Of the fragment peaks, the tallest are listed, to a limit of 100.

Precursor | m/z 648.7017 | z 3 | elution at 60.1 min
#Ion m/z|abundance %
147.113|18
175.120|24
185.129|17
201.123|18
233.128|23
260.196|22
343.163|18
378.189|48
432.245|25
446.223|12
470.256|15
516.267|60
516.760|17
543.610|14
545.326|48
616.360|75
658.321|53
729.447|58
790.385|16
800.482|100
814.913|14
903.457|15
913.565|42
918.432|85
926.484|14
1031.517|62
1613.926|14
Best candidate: M[+15.9949]DKPVAPYLIALAIGDLK
How sure: 99%
Lower-ranked matches: none
PTMs: oxidation on M1 | Elemental formula: C90H150N20O25S | Calculated mass: 1943.0802 Da | Matched intensity: 77% | Neutral mass: 1943.083 Da
What each peak is: 800.482 = y(8); 918.432 = b(8); 616.360 = y(6); 1031.517 = b(9); 516.267 = b(9)^2; 729.447 = y(7); 658.321 = b(6); 378.189 = b(7)^2; 545.326 = y(5); 913.565 = y(9); 432.245 = y(4); 260.196 = y(2); 147.113 = y(1); 185.129 = internal IA

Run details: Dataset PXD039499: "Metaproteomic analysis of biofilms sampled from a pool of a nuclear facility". Conditions of this sample: organism: biofilm bacterial community (Sphingomonas, Caulobacter, Acidovorax); material: biofilm scraped from pool wall; setting: storage pool for radioactive materials in a nuclear facility. Proteolysis was carried out with trypsin. Mass spectrometer used: Q Exactive HF.